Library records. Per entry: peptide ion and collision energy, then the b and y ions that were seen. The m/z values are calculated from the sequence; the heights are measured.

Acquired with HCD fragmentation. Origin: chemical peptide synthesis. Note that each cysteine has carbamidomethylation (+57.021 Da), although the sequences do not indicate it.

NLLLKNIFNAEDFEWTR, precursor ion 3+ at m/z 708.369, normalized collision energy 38
175.12; 47 "y1" | 228.13; 92 "b2" | 276.17; 23 "y2" | 341.22; 75 "b3" | 454.30; 16 "b4" | 462.25; 66 "y3" |
571.34; 4 "b10^2" | 582.40; 16 "b5" | 591.29; 51 "y4" | 696.44; 33 "b6" | 738.36; 100 "y5" | 809.52; 23 "b7" |
853.38; 90 "y6" | 956.59; 5 "b8" | 982.43; 58 "y7" | 1053.46; 42 "y8" | 1167.51; 43 "y9" | 1314.57; 26 "y10" |
1427.66; 11 "y11" | 1541.70; 14 "y12"

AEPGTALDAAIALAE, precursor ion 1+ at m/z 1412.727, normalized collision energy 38
148.06; 18 "y1" | 201.09; 73 "b2" | 219.10; 40 "y2" | 298.14; 20 "b3" | 355.16; 21 "b4" | 456.21; 53 "b5" |
527.25; 77 "b6" | 640.33; 52 "b7" | 755.36; 39 "b8" | 826.39; 100 "b9" | 897.43; 85 "b10" | 1010.52; 19 "b11"

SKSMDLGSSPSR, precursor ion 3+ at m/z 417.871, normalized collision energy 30
175.12; 17 "y1" | 180.11; 29 "y3^2" | 216.13; 23 "b2" | 223.62; 10 "y4^2" | 262.15; 13 "y2" | 267.14; 1 "y5^2" |
275.12; 7 "b5^2" | 303.17; 4 "b3" | 359.20; 100 "y3" | 434.21; 4 "b4" | 446.24; 42 "y4" | 533.27; 43 "y5" |
549.23; 68 "b5" | 590.29; 73 "y6" | 662.32; 4 "b6" | 703.37; 2 "y7" | 719.34; 6 "b7" | 806.37; 2 "b8" |
818.40; 3 "y8"